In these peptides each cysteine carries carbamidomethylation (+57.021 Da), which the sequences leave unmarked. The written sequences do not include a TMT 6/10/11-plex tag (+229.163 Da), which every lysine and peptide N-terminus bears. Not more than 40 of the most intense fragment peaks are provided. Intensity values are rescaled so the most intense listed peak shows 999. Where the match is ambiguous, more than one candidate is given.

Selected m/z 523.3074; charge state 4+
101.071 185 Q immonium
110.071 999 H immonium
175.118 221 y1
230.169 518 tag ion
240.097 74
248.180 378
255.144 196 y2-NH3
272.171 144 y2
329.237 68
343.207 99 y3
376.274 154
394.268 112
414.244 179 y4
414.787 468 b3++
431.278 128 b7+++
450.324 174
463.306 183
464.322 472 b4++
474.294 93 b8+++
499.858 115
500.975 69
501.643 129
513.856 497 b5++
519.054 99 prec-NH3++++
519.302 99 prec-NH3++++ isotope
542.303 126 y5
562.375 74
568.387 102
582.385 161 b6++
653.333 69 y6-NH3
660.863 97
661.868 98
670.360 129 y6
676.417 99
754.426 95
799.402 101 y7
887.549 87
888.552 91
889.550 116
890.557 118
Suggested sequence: KLQVVHQEQQAAPR
Match confidence: 99%
Modified residues: only the fixed ones
Formula: C86[13C]8H158N26[15N]2O25
Calculated mass: 2089.2162 Da
Protein: mRNA-decapping enzyme 1B (Dcp1b, Q3U564)
Protein positions: 443-456
Protein's organism: Mus musculus
Residues the ladder does not order: K1-Q3

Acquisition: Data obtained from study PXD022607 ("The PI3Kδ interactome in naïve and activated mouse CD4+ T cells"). This sample is of Mus musculus origin. Recorded for this sample: material: CD4+ T cell blasts; extract: streptavidin affinity purification; mixed: p110δ-AviTag vs control pull-down, unstimulated vs TCR-stimulated. The digest was prepared with trypsin. Acquisition: HCD on Q Exactive Plus.